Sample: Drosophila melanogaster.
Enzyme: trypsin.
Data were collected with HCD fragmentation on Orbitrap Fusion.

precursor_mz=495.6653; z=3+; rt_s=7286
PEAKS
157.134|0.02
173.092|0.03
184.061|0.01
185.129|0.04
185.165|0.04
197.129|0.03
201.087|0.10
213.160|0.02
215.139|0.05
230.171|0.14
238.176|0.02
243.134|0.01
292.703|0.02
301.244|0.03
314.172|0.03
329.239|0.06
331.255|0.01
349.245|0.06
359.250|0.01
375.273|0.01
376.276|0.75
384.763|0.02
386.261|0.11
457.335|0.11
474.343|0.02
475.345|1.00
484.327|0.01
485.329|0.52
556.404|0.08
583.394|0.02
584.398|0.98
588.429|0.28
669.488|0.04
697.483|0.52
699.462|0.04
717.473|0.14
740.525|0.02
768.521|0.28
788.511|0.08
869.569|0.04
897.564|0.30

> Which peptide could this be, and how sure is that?
(tmt)-VGVVLAEIVK(tmt), very strong, 99%

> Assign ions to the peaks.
{"376.276": "y1+", "475.345": "y2+", "238.176": "y2++", "588.429": "y3+", "717.473": "y4+", "788.511": "y5+", "329.239": "b1+", "386.261": "b2+", "485.329": "b3+", "584.398": "b4+", "697.483": "b5+", "768.521": "b6+", "897.564": "b7+", "359.250": "y1-NH3+", "699.462": "y4-H2O+", "301.244": "a1+", "457.335": "a3+", "556.404": "a4+", "669.488": "a5+", "740.525": "a6+", "869.569": "a7+", "157.134": "internal LA-CO", "173.092": "internal AE-CO", "185.129": "internal LA", "185.165": "internal VL-CO", "201.087": "internal AE", "213.160": "internal VL", "215.139": "internal EI-CO", "243.134": "internal EI", "314.172": "internal LAE", "230.171": "tag ion"}

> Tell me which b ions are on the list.
b1, b2, b3, b4, b5, b6 and b7.

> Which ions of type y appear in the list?
y1, y2, y3, y4 and y5.

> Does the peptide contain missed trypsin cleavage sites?
The peptide contains none.